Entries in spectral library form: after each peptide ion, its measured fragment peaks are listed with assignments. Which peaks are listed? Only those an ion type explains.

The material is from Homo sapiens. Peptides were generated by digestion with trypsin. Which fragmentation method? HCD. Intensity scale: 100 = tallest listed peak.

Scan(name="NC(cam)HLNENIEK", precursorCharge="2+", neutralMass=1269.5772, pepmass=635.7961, mass=[102.056,110.072,129.103,130.087,133.043,147.113,200.140,223.156,228.135,244.093,247.086,251.151,258.055,258.146,275.082,276.156,298.098,357.178,358.136,384.659,389.241,394.130,395.113,412.141,433.167,441.681,471.221,494.239,497.230,498.225,498.761,503.286,508.200,525.223,570.264,578.776,626.791,627.285,632.324,639.271,728.363,729.344,746.370,751.286,768.311,859.454,865.328,882.355,967.445,978.403,995.439,996.514,1124.479], relInt=[30.3,92.7,78.4,56.3,12.8,100.0,5.4,13.1,10.3,14.9,12.0,24.0,15.3,80.5,35.5,64.1,12.7,6.7,9.9,7.4,17.8,14.9,14.9,59.2,8.5,20.7,13.6,6.6,7.8,8.5,89.2,24.3,8.4,27.8,10.0,25.1,7.4,42.4,14.3,13.7,6.7,8.0,65.0,8.4,27.4,60.0,15.0,48.0,6.0,9.1,21.5,41.6,9.4], ion=["imm E","imm H","y1-H2O","y1-NH3","imm C(cam)","y1","int LN-CO","int HL-CO","int LN","int NE","a2","int HL","b2-NH3","y2-H2O","b2","y2","int C(cam)H","int LNE","int NEN","b6 2+","y3","b3-H2O","b3-NH3","b3","b7-NH3 2+","b7 2+","int LNEN","int HLNE","a4","b8 2+","y8 2+","y4","b4-NH3","b4","y9-NH3 2+","y9 2+","p-H2O 2+","p-NH3 2+","y5","b5","y6-H2O","y6-NH3","y6","b6-NH3","b6","y7","b7-NH3","b7","a8","b8-NH3","b8","y8","b9"])
Confidence: 0.99

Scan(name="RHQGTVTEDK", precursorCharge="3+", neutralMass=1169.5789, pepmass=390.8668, mass=[84.045,84.082,88.040,101.072,101.108,102.056,110.072,112.088,129.103,130.087,147.113,147.588,202.611,203.103,211.618,240.130,258.146,262.140,266.173,276.160,281.647,290.653,294.169,346.124,359.193,373.172,430.211,492.231,562.288,580.294,591.299,749.369], relInt=[23.6,61.2,4.6,10.1,5.2,11.5,9.1,10.1,59.2,36.8,100.0,6.7,2.4,2.6,7.7,7.8,9.5,18.3,2.4,15.2,6.3,4.0,9.9,2.5,2.7,40.5,2.4,10.8,2.6,2.7,4.0,2.7], ion=["imm E-H2O","imm K-NH3","imm D","imm Q","imm K","imm E","imm H","imm R-NH3","y1-H2O","y1-NH3","y1","b2 2+","b3-H2O 2+","b3-NH3 2+","b3 2+","b4 2+","int GTV","y2","a2","b2-H2O","b5-H2O 2+","b5 2+","b2","int TED","int GTVT","y3-H2O","y8-H2O 2+","y4","b5-H2O","b5","y5","y7"])
Confidence: 0.99